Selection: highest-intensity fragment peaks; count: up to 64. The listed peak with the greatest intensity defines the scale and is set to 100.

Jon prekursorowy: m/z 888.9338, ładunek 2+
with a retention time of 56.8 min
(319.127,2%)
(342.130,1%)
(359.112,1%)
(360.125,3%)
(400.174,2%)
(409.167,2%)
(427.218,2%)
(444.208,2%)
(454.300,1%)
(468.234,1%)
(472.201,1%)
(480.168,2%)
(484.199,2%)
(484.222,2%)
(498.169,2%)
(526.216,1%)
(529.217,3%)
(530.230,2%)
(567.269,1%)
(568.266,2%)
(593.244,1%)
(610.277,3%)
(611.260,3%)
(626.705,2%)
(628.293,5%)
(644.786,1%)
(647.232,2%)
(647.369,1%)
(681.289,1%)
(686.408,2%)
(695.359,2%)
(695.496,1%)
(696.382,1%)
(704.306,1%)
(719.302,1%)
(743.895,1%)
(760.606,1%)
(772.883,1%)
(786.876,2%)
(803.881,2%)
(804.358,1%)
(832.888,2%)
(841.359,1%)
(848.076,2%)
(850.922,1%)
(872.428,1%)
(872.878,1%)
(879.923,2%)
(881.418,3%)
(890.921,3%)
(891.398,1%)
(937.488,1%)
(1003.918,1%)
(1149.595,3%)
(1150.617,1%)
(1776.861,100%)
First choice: GLDNEVPDELKDAFSK - 85%
Molecular formula: C77H121N19O29 | Theoretical neutral mass: 1775.8578 Da | Precursor error: -2.7 ppm | Share of listed intensity explained: 14% | Precursor neutral mass: 1775.853 Da | Termini: one end was not made by the enzyme
Fragment assignments: 628.293 -> b6 | 610.277 -> b6-H2O | 611.260 -> b6-NH3 | 529.217 -> b5 | 1149.595 -> y10 | 879.923 -> precursor-H2O 2+ | 400.174 -> b4 | 695.359 -> y6 | 803.881 -> y14 2+ | 567.269 -> y5 | 937.488 -> y8

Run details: Cleaved with trypsin.